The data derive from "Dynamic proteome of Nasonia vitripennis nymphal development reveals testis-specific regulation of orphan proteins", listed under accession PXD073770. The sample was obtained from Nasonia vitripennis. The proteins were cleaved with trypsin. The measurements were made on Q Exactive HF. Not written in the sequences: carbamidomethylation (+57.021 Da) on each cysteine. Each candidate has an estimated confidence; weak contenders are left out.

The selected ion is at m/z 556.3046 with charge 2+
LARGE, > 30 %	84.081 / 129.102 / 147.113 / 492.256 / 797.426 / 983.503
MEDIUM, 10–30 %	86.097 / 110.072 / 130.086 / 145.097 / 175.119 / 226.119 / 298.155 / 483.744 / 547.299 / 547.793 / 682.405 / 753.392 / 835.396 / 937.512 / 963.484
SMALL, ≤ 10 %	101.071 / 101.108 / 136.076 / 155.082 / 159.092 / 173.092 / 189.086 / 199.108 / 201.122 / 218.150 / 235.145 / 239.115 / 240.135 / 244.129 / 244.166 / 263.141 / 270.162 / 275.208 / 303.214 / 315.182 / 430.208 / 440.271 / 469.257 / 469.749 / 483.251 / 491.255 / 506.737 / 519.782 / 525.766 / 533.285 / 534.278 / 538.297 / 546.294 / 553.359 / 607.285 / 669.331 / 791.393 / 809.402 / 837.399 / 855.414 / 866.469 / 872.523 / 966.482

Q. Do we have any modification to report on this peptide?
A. No.

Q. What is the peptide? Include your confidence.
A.
1) KWDEIHRK, 99%

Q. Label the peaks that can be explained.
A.
84.081: imm. K-NH3
86.097: imm. L/I
101.108: a1
110.072: imm. H
129.102: y1-H2O
130.086: y1-NH3
147.113: y1
159.092: imm. W
298.155: b2-NH3
303.214: y2
315.182: b2
430.208: b3
440.271: y3
483.251: b7(2+)
483.744: y7-NH3(2+)
492.256: y7(2+)
547.299: p-H2O(2+)
547.793: p-NH3(2+)
553.359: y4
682.405: y5
797.426: y6
809.402: b6
966.482: y7-NH3
983.503: y7

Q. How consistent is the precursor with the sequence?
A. m/z calculated: 556.3040. Resulting error: +1.1 ppm.

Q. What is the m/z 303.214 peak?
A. The m/z 303.214 peak is y2, meaning the last 2 residues (RK), charge 1+.

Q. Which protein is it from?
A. Uncharacterized protein (100118244, A0A7M7R0S9), residues 63 to 70.